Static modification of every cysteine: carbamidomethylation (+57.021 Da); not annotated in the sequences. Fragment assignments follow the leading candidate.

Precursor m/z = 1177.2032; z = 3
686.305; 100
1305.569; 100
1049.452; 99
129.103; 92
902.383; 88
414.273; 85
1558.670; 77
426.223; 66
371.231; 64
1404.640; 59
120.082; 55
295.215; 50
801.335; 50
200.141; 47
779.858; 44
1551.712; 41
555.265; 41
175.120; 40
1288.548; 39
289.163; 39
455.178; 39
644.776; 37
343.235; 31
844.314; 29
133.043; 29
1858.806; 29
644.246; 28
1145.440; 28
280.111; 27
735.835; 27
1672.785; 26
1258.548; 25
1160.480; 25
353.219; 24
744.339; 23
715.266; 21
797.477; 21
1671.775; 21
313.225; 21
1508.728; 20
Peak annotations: 175.120 y1 +R, 289.163 y2 +N, 426.223 y3 +H, 555.265 y4 +E, 686.305 y5 +M, 801.335 y6 +D, 902.383 y7 +T, 1049.452 y8 +F, 1305.569 y10 +QQ, 1404.640 y11 +V, 1551.712 y12 +F, 1858.806 y14 +CF, 1558.670 y26^2, 200.141 b2 +AK, 313.225 b3 +L, 414.273 b4 +T, 744.339 b14^2, 779.858 b15^2 +A, 1160.480 y9-NH3, 1288.548 y10-NH3, 644.776 y10-NH3^2, 295.215 b3-H2O, 735.835 b14-NH3^2, 343.235 int(KLT), 455.178 int(CFF), 120.082 imm(F), 133.043 imm(C(cam))
Ranked matches:
- AKLTPGCEAEAETEAICFFVQQFTDMEHNR, near certain
PTMs: only the fixed ones
Mass error: +3.7 ppm
Intensity explained: 76%
Cleavages seen: 17 of 29
Order not fixed by the main ion series: A1-K2, P5-E14, C17-F18

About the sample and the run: Biological source: Homo sapiens. Proteolytic enzyme: trypsin. Precursor fragmentation: HCD.